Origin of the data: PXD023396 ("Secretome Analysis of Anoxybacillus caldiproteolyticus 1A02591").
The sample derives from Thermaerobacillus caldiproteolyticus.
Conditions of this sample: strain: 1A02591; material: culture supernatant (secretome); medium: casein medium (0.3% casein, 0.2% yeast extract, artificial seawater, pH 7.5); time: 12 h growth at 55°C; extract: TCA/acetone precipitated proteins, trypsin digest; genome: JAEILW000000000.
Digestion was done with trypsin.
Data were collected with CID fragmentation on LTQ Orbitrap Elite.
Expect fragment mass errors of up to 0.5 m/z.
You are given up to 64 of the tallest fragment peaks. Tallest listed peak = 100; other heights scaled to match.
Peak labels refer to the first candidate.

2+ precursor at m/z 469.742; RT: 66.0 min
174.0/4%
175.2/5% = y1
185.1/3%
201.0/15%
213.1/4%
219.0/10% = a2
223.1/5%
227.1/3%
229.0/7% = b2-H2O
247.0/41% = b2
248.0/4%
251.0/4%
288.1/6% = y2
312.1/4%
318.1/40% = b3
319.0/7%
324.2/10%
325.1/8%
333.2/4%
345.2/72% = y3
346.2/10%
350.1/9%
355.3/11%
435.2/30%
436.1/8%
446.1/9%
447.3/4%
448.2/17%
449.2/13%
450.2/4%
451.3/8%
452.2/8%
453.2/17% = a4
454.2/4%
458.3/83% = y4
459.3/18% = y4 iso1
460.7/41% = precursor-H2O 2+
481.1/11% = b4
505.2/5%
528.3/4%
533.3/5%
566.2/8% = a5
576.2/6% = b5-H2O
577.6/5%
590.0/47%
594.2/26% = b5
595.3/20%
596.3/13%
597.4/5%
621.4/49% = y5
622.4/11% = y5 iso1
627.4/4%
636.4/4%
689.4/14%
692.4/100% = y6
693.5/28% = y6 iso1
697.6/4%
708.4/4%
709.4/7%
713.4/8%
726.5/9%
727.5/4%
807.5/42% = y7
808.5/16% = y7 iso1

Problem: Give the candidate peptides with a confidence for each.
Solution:
* MDAYIGLR (confident)

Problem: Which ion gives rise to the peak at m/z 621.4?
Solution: The peak at m/z 621.4 is assigned to y5, which represents the last 5 residues (YIGLR), charge 1+.

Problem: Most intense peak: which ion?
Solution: The ion observed at m/z 692.4 is y6. It represents the last 6 residues (AYIGLR), charge 1+.